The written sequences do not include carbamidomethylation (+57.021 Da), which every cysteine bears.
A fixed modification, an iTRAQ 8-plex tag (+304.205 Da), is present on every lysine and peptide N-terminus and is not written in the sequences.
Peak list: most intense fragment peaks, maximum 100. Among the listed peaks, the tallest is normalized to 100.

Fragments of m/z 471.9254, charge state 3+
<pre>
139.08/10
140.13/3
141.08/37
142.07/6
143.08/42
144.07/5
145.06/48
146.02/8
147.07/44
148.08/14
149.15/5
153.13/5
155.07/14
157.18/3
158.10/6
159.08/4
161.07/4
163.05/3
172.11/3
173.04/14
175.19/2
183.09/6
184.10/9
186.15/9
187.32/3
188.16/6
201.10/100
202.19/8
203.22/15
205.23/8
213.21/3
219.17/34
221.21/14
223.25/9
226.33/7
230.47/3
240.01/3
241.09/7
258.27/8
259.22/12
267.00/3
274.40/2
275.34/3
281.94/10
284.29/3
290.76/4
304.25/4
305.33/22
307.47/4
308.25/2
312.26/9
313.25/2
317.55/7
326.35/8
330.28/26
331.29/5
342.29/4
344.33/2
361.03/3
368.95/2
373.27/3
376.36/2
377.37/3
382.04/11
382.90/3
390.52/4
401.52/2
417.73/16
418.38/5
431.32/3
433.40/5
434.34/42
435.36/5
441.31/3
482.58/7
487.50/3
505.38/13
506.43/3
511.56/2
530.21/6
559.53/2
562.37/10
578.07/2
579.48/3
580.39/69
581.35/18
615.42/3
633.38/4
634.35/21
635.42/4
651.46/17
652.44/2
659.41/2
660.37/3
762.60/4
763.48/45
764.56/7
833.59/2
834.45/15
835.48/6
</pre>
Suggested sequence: EAEEAEK (confident, 99%)
Calculated monoisotopic mass: 1412.7608 Da; Mass error: -4.6 ppm; Bond coverage: 5 of 6; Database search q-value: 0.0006; Residues the ladder does not order: E6-K7
Marked peaks: y3++ at 326.35; b5++ at 417.73; b1+ at 434.34; b1+ iso1 at 435.36; b2+ at 505.38; b2+ iso1 at 506.43; y2-H2O+ at 562.37; y2+ at 580.39; y2+ iso1 at 581.35; b3+ at 634.35; b3+ iso1 at 635.42; y3+ at 651.46; y3+ iso1 at 652.44; b4+ at 763.48; b4+ iso1 at 764.56; b5+ at 834.45; b5+ iso1 at 835.48

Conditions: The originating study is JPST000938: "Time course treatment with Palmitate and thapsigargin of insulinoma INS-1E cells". The sample analysed here came from Rattus rattus. Recorded for this sample: material: INS-1E insulinoma cells; strain: INS-1E. Proteins were cut into peptides with trypsin. Tandem mass spectra were obtained on LTQ Orbitrap Velos by means of CID fragmentation. Fragment tolerance: 0.5 m/z.